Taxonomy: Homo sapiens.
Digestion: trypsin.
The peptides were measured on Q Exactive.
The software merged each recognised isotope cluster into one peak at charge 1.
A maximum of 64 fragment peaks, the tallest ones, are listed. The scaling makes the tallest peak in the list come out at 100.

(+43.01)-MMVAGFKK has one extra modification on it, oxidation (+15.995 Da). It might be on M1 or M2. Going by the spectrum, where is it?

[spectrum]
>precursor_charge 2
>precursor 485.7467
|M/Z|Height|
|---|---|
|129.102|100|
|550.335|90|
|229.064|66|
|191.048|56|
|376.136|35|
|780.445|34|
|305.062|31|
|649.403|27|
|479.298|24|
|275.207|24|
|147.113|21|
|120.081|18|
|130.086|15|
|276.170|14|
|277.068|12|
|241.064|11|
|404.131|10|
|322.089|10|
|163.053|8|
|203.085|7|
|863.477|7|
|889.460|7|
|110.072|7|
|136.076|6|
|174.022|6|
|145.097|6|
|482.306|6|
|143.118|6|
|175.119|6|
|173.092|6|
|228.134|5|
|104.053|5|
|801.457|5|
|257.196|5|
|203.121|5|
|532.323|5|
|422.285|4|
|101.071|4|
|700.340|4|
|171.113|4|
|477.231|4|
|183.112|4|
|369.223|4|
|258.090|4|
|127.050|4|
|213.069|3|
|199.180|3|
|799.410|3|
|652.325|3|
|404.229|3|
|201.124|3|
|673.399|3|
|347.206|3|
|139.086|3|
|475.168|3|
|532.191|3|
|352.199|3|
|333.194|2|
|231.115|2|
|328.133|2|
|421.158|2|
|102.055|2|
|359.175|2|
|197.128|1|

It sits on M1: (+43.01)-M(+15.99)MVAGFKK. Evidence: b1 at 191.048 and y7 at 780.445. Fits M1. Does not fit M2.

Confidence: strong
What each peak is: 147.11 [y1], 275.21 [y2], 479.30 [y4], 550.34 [y5], 649.40 [y6], 780.45 [y7], 191.05 [b1], 322.09 [b2], 421.16 [b3], 129.10 [y1-18], 130.09 [y1-17], 257.20 [y2-18], 258.09 [b2-64], 163.05 [a1], 477.23 [precursor-17(2+)], 143.12 [int(VA-28)], 171.11 [int(VA)], 203.12 [int(MV-28)], 228.13 [int(VAG)], 231.12 [int(MV)], 276.17 [int(FK)], 333.19 [int(GFK)], 359.18 [int(MVAG)], 404.23 [int(AGFK)], 104.05 [M immonium], 120.08 [F immonium]